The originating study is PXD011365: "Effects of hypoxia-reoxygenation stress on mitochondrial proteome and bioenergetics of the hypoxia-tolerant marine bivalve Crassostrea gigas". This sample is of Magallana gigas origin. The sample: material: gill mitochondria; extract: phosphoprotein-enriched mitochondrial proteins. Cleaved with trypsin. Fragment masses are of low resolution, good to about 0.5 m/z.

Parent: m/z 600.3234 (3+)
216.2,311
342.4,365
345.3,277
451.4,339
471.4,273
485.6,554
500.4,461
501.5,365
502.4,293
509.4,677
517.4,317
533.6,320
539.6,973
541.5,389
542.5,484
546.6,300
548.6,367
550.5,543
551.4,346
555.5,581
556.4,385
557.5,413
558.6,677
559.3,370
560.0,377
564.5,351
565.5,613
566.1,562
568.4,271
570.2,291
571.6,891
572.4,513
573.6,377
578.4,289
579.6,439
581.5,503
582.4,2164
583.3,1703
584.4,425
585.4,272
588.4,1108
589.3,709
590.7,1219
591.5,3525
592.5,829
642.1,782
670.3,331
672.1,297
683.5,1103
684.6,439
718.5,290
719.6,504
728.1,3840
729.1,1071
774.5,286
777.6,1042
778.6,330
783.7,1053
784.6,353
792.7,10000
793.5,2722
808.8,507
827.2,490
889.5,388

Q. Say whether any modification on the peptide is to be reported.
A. No, nothing to report.

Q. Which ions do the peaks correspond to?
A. 683.5 -> y6; 792.7 -> y14++; 571.6 -> y15+++; 216.2 -> b2; 517.4 -> b5; 777.6 -> b14++; 728.1 -> y13++ or b13++; 783.7 -> y14-H2O++ or y14-NH3++; 684.6 -> y6 isotope

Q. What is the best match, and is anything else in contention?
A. SKEGDRVETNPQLVVK (prob. 90%)

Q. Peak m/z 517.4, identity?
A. The ion observed at m/z 517.4 is b5. It represents the first 5 residues (SKEGD), charge 1+.